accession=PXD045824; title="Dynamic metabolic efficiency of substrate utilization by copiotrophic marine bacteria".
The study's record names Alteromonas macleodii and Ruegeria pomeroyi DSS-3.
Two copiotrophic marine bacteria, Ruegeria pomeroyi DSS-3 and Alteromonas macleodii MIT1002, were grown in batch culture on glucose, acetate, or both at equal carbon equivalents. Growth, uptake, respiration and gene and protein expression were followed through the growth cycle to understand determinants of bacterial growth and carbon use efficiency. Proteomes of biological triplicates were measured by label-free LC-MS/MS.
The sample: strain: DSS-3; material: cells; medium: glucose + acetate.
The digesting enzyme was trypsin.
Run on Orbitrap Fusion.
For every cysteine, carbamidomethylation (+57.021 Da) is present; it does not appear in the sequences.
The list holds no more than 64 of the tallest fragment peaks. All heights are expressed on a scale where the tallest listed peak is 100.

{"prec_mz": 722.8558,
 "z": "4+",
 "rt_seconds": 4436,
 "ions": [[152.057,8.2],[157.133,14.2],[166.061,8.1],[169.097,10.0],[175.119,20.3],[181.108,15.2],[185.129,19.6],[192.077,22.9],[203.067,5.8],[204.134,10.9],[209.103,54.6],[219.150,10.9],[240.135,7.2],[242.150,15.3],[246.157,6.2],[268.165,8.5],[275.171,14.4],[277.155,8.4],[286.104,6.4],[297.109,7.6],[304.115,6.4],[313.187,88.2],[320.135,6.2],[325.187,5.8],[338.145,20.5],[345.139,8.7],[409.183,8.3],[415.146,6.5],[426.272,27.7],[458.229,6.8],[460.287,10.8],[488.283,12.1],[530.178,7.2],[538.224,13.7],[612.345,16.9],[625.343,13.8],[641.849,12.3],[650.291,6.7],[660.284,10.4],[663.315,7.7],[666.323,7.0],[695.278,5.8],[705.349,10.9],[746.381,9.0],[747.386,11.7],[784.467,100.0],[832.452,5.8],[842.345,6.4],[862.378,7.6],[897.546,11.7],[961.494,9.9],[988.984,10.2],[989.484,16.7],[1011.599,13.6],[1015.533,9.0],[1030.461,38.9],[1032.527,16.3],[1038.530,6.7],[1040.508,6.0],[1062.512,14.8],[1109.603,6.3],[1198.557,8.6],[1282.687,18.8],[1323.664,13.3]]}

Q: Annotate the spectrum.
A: y2 = 204.134, y3 = 275.171, y5 = 488.283, y6 = 625.343, y9 = 1015.533, y12 = 1282.687, y12(2+) = 641.849, y19(2+) = 988.984, y20(2+) = 1062.512, b2 = 209.103, b3 = 338.145, b4 = 409.183, b5 = 538.224, b6 = 666.323, b10 = 1040.508, b19(3+) = 663.315, b3-H2O = 320.135, b7-H2O = 747.386, a2 = 181.108, int(PAV) = 268.165, y19(2+) iso1 = 989.484

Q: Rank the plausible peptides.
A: AHEAEKVFGADDQAHPAVNYLHNVAGK
Reliability: high, 99%
Likely co-fragmented peptide: RDLINPSQNVPAPDMGTGER, 3+, precursor 723.02. Ions: y1 = 175.119, b5 = 612.345, y6 = 650.291, y8 = 862.378, y10 = 1030.461, b9 = 1038.530